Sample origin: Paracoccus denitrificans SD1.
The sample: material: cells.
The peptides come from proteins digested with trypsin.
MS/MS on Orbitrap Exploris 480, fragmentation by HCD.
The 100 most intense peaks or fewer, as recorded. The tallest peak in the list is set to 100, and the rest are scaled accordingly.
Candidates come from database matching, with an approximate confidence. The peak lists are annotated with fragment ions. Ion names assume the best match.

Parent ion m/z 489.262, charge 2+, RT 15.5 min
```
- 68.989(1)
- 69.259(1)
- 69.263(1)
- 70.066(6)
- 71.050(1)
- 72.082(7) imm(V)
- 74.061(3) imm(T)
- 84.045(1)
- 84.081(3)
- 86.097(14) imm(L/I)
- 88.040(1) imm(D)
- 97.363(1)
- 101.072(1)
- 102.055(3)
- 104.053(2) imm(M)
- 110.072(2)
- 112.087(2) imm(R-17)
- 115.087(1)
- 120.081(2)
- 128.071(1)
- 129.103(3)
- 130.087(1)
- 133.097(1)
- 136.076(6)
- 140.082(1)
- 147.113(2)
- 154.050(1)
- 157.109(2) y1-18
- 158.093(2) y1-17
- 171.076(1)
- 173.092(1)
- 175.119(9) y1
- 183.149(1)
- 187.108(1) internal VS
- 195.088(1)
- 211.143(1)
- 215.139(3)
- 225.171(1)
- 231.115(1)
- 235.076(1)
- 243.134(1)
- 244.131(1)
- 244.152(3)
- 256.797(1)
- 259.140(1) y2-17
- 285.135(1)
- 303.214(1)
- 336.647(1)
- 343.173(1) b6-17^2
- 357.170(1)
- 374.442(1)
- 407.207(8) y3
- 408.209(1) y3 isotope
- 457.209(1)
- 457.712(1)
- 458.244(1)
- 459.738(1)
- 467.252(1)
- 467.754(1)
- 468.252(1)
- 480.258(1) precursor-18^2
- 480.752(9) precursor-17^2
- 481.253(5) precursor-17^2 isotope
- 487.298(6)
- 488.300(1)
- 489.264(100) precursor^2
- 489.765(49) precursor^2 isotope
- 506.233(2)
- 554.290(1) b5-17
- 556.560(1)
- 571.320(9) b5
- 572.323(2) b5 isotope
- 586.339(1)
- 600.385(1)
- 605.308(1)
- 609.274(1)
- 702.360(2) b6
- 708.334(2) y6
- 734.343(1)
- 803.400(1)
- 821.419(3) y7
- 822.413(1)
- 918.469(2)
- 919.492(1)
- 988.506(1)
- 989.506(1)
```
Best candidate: RIVSDMTR
How sure: 0.99
Close rivals: n/a
PTMs: none; Formula: C39H72N14O13S; Intensity explained: 76%; Bond coverage: 5 of 7; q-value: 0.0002; From protein: Protein-export protein SecB (secB, A1B5S4); Observed mass: 976.509 Da